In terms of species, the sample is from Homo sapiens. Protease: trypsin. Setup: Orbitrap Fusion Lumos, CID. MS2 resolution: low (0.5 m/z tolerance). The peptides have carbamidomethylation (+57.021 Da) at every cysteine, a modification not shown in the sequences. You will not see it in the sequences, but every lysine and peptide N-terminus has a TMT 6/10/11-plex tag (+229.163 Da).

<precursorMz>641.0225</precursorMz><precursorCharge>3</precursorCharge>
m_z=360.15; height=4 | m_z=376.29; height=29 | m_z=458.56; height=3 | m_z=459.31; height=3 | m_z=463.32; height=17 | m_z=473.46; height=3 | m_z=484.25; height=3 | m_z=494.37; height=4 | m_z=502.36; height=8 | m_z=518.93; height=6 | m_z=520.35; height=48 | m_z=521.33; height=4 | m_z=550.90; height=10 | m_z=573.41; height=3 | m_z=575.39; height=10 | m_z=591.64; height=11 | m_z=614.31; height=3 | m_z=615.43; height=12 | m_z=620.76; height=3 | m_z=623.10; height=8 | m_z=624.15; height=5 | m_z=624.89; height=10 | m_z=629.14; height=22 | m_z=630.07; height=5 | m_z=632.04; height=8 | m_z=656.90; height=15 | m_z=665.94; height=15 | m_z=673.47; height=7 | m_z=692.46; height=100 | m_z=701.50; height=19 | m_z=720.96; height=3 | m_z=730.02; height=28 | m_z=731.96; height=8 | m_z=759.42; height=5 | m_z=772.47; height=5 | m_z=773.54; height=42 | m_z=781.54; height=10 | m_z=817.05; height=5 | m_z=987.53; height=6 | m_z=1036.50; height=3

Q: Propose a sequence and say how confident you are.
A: IDDLTAELETAGSK
Estimated probability: 99%
Runners-up: none in contention

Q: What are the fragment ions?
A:
y1: 376.29
y2: 463.32
b7^2: 494.37
y3-H2O: 502.36
y3: 520.35
y3 M+1: 521.33
b8^2: 550.90
b9^2: 615.43
b10-H2O^2: 656.90
b10^2 or y11-H2O^2: 665.94
y5: 692.46
b11^2: 701.50
b12-H2O^2: 720.96
b12^2: 730.02
a5: 759.42
b13^2: 773.54
b7: 987.53

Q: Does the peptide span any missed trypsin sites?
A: No.